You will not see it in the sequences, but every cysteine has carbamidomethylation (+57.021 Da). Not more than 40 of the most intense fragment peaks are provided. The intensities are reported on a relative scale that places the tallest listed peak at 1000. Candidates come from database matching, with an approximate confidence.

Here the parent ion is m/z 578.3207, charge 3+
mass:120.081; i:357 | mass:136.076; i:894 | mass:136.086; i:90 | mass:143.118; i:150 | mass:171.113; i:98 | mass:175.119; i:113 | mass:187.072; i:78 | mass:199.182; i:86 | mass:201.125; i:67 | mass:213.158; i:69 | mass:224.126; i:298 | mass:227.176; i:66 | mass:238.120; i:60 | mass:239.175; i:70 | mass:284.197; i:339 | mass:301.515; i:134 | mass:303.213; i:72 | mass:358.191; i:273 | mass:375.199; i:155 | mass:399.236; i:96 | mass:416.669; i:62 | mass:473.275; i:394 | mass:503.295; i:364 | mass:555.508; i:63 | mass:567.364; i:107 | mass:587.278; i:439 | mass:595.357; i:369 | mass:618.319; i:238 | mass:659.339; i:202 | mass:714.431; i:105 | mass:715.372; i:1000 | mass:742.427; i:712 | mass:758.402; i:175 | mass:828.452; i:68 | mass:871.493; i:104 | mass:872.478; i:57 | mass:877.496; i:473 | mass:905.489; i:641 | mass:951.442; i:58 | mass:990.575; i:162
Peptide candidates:
1) RLEPVFYIPDAERK, 99%
Bonds covered: 8 of 13; Protein match: Flavin-dependent thymidylate synthase (thyX, A0ABY6IF17); Location: 108-121; Taxon: Streptomyces peucetius; Observed mass: 1731.940 Da; Residues whose order the peaks leave open: R1-E3, P4-V5, A11-E12, R13-K14
Annotated peaks: 303.213 (y2); 503.295 (y4); 618.319 (y5); 715.372 (y6); 358.191 (y6^2); 828.452 (y7); 399.236 (b3); 595.357 (b5); 742.427 (b6); 905.489 (b7); 659.339 (y11-NH3^2); 567.364 (a5); 714.431 (a6); 877.496 (a7); 187.072 (int DA); 120.081 (Imm-F); 136.076 (Imm-Y)
Looks chimeric with: GLLLVGEPGTAK, 2+, precursor 577.84. Ions: 171.113 (b2); 284.197 (b3); 473.275 (y5); 758.402 (y8); 871.493 (y9)

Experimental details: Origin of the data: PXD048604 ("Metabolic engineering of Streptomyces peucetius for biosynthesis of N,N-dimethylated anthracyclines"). The sample was prepared from Streptomyces peucetius subsp. caesius. For digestion, trypsin was used. Acquired on Q Exactive HF with HCD.